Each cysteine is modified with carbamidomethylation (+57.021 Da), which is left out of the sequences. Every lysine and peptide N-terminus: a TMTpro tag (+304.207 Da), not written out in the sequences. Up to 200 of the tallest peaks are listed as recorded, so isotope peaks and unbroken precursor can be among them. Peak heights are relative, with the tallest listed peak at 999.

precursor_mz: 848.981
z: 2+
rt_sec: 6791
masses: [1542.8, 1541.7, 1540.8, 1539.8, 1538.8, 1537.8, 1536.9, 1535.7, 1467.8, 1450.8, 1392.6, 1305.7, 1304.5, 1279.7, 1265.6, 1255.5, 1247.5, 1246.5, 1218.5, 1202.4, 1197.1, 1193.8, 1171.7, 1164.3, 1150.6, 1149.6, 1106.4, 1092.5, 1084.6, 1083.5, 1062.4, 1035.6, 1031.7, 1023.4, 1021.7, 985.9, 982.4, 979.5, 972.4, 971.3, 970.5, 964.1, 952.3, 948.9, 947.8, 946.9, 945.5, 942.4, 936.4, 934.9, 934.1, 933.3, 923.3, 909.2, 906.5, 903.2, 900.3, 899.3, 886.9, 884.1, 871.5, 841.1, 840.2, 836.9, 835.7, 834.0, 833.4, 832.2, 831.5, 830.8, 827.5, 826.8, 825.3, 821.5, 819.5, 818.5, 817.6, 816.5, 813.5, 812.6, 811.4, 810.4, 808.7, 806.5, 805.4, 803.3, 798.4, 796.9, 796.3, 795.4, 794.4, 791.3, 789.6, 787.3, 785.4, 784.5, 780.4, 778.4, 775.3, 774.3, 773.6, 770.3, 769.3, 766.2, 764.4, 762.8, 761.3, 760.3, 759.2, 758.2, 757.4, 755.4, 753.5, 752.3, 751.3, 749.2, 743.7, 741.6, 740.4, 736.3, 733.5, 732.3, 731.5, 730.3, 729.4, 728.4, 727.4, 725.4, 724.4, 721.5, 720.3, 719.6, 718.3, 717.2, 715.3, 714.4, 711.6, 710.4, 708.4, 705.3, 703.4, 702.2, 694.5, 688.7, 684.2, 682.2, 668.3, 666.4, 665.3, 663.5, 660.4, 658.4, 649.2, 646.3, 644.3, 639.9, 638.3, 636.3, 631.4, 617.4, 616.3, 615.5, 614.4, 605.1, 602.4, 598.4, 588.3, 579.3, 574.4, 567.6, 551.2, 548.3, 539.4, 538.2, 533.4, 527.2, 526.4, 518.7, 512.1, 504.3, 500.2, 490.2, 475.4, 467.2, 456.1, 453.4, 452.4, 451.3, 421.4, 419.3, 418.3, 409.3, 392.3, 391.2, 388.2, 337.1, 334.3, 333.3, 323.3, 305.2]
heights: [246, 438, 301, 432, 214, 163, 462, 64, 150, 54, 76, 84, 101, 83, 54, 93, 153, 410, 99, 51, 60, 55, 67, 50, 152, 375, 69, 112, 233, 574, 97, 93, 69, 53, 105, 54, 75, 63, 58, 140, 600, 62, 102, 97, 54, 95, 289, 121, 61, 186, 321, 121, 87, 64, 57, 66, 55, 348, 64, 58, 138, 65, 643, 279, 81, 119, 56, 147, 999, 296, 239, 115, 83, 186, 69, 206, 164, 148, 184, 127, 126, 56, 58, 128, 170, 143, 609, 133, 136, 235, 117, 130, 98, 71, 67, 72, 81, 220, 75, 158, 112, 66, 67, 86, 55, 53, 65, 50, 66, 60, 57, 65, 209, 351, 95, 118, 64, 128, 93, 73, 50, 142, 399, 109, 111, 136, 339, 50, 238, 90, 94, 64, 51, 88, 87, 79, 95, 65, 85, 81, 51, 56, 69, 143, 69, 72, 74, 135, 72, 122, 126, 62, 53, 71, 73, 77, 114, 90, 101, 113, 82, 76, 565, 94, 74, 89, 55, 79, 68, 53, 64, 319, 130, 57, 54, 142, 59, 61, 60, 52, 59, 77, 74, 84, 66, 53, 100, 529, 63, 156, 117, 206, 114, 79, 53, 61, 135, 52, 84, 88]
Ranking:
* NEGFFALYK (firm, 99%)
Formula: C69[13C]14H123N13[15N]4O20; Theoretical neutral mass: 1695.9481 Da; Matched intensity: 29%; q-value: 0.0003; Neutral mass: 1695.947 Da; Order taken from the database: none
Ions assigned: 391.2 (a1); 419.3 (b1); 451.3 (y1); 452.4 (y1 13C); 548.3 (b2); 588.3 (b3-NH3); 605.1 (b3); 614.4 (y2); 615.5 (y2 13C); 710.4 (y3-NH3); 727.4 (y3); 728.4 (y3 13C); 752.3 (b4); 753.5 (b4 13C); 798.4 (y4); 840.2 (precursor-H2O²⁺); 899.3 (b5); 900.3 (b5 13C); 945.5 (y5); 970.5 (b6); 971.3 (b6 13C); 1083.5 (b7); 1084.6 (b7 13C); 1092.5 (y6); 1149.6 (y7); 1150.6 (y7 13C); 1246.5 (b8); 1247.5 (b8 13C)

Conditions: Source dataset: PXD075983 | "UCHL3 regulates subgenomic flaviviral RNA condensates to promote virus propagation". The specimen is from Homo sapiens. Recorded for this sample: strain: HEK293; material: streptavidin pulldown of cell lysate; extract: biotinylated proteins (BASU proximity labelling, streptavidin enrichment); mixed conditions: ZIKV sfRNA-BoxB or control RNA motif, Zika virus or mock infection. The digest was prepared with trypsin. The instrument in this experiment was Q Exactive HF; ions were fragmented by CID. Fragment masses are of low resolution, good to about 0.5 m/z.